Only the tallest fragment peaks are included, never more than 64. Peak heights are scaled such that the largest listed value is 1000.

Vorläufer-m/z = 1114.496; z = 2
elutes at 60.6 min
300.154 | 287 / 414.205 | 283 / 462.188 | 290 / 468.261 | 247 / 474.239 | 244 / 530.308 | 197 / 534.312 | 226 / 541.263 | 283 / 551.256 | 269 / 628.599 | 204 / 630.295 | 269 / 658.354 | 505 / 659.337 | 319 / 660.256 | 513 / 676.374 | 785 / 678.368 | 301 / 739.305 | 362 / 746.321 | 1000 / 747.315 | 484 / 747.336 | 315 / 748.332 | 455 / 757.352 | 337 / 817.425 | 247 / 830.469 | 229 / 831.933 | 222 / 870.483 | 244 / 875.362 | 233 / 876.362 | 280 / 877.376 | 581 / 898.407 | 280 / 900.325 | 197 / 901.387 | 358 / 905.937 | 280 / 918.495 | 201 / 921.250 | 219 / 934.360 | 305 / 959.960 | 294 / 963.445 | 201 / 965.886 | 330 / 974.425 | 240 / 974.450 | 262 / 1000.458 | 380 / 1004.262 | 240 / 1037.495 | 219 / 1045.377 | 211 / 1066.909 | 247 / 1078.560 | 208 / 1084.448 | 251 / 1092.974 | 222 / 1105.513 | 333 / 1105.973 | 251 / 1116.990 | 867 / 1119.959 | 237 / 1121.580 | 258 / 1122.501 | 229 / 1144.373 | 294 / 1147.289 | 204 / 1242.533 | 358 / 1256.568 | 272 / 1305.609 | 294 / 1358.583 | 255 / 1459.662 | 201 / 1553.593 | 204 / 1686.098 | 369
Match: ATLNYLNGDYEVEPGC[Propionamide]GGER
Est. probability: 0.60
Not ruled out: something unlisted (confidence 0.40)
Precursor neutral mass: 2226.977 Da
Peak identities:
b6-H2O	658.354
b6-NH3	659.337
b6	676.374
y7	746.321
y8	875.362
y9	974.425
precursor-H2O++	1105.513
precursor-NH3++	1105.973

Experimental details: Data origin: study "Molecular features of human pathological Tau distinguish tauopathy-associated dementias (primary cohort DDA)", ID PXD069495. This one is from Homo sapiens. Sample conditions: material: cerebral cortex; clinical group: chronic traumatic encephalopathy; extract: sarkosyl-insoluble fraction. The peptides come from proteins digested with trypsin. Analysis was carried out on timsTOF Pro.